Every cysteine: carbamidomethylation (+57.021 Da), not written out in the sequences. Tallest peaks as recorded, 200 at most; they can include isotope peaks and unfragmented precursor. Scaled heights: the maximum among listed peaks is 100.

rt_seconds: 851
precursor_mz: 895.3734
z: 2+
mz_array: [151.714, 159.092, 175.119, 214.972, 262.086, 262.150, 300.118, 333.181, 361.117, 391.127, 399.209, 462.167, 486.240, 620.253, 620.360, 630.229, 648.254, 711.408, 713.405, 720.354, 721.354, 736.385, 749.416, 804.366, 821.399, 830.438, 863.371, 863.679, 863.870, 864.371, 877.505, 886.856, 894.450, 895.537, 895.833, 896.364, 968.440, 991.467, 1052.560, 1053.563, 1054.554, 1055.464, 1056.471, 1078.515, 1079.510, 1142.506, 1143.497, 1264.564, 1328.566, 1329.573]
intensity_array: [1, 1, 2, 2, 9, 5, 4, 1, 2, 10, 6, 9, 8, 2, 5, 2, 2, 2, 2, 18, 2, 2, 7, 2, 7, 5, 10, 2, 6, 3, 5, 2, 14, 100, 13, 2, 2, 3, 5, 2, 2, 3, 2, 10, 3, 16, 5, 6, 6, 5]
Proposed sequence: TCQ(+0.98)AWSSM(+15.99)TPHSHSR
Confidence: very high, 99%
Chemical formula: C72H108N24O26S2
Monoisotopic mass: 1788.7308 Da
Precursor mass error: +0.8 ppm
Explained intensity: 42%
Bond coverage: 12 of 14
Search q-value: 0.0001
Protein's organism: Homo sapiens
Neutral mass: 1788.732 Da
Peaks accounted for:
* 159.092 = immonium W
* 175.119 = y1
* 262.086 = b2
* 262.150 = y2
* 361.117 = internal CQ(+0.98)A
* 391.127 = b3
* 399.209 = y3
* 462.167 = b4
* 486.240 = y4
* 620.253 = a5
* 630.229 = b5-H2O
* 648.254 = b5
* 720.354 = y6
* 721.354 = y6 isotope
* 804.366 = y7-NH3
* 821.399 = y7
* 863.371 = p-CH4SO^2
* 863.870 = p-CH4SO^2 isotope
* 864.371 = p-CH4SO^2 2nd isotope
* 886.856 = p-NH3^2
* 968.440 = y8
* 991.467 = y9-CH4SO
* 1055.464 = y9
* 1056.471 = y9 isotope
* 1142.506 = y10
* 1328.566 = y11
* 1329.573 = y11 isotope

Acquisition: The sample was obtained from Homo sapiens. Experimental condition: material: depleted plasma; treatment: adalimumab; clinical group: axial spondyloarthritis, non-responder. Enzymatic digestion was performed using trypsin. The spectra were recorded on Q Exactive HF.